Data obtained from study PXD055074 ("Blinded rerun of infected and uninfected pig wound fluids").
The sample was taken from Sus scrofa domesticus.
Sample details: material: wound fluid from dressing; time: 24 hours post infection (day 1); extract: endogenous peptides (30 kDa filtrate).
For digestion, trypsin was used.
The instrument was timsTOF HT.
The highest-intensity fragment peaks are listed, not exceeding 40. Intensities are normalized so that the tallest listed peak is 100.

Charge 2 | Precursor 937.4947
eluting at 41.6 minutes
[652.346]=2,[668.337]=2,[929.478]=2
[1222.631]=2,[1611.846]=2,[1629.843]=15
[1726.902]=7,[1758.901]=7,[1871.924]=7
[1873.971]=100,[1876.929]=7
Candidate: FPPPNVPGPRFPPPNFP - 90%
Calculated mass: 1872.9675 Da
Explained intensity: 89%
Bonds covered: 6 of 16
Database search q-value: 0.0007
Observed mass: 1872.975 Da
Peptide ends: one end was not made by the enzyme
Order not fixed by the main ion series: P3-V6, P7-F11, P12-N15
What each peak is:
b6: 652.346
y6: 668.337
y11: 1222.631
b15: 1611.846
y15: 1629.843
y16: 1726.902
b16: 1758.901
parent: 1873.971